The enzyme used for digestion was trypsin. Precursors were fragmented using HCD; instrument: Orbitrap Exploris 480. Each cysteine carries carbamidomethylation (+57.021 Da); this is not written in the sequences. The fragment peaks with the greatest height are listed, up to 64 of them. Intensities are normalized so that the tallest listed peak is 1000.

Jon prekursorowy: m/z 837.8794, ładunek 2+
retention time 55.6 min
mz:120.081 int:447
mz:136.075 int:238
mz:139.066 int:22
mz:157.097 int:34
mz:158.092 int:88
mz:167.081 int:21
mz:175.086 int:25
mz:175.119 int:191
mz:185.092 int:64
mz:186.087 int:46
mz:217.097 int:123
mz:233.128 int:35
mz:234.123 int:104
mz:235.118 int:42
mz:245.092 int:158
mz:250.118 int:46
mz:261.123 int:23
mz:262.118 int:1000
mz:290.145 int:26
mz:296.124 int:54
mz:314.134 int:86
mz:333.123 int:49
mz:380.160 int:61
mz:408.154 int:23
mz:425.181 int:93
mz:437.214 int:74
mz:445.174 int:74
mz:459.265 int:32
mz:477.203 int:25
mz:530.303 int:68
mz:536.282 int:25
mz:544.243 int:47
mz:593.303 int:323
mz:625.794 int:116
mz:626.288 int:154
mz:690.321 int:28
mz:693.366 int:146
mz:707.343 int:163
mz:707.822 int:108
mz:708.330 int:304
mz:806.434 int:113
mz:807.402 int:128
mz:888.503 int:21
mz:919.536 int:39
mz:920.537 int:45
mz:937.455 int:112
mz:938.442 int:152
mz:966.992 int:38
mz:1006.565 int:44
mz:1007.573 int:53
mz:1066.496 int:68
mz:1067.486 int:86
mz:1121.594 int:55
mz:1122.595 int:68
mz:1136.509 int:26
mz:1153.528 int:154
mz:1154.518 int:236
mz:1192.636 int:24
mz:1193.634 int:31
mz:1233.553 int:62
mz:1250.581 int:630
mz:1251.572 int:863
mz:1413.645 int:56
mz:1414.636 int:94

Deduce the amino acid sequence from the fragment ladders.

The precursor at m/z 837.8794, charge 2+, has a neutral mass of 1673.744 Da.

y-ion series, C-terminus onward, starting at 19.018 (water plus a proton):
y1 175.119: +156.101 = R
y2 290.145: +115.026 = D
y3 437.214: +147.069 = F
y4 536.282: +99.068 = V
y5 593.303: +57.021 = G
y6 707.343: +114.040 = N
y8 937.455: +230.112 = a gap that could be M + V
y9 1066.496: +129.041 = E
y10 1153.528: +87.032 = S
y11 1250.581: +97.053 = P
y12 1413.645: +163.064 = Y
Last y -> MH+ (whole peptide): 261.11 = a gap that could be F + N

Reading from the N-terminal end, the b series starts at a proton (1.007):
b2 262.118: +261.111 = a gap that could be F + N
b3 425.181: +163.063 = Y

Together the steps give (261.111 Da)YPSE(230.112 Da)NGVFDR, with each open stretch written as its mass.

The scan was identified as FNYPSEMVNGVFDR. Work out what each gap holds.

The gap of 261.111 is FN, calculated 261.111.
The gap of 230.112 is MV, calculated 230.109.
Peptide mass: 1673.751 Da (calculated).

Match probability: 0.99
Peak annotations: 175.119 [y_1+]; 290.145 [y_2+]; 437.214 [y_3+]; 536.282 [y_4+]; 593.303 [y_5+]; 707.343 [y_6+]; 937.455 [y_8+]; 1066.496 [y_9+]; 1153.528 [y_10+]; 1250.581 [y_11+]; 625.794 [y_11++]; 1413.645 [y_12+]; 262.118 [b_2+]; 425.181 [b_3+]; 158.092 [y_1-NH3+]; 690.321 [y_6-NH3+]; 1136.509 [y_10-NH3+]; 1233.553 [y_11-NH3+]; 245.092 [b_2-NH3+]; 408.154 [b_3-NH3+]; 234.123 [a_2+]; 157.097 [internal GV]; 167.081 [internal PS-H2O]; 185.092 [internal PS]; 233.128 [internal YP-CO]; 261.123 [internal YP]; 296.124 [internal PSE-H2O]; 314.134 [internal PSE]; 445.174 [internal PSEM]; 544.243 [internal PSEMV]; 120.081 [imm(F)]; 136.075 [imm(Y)]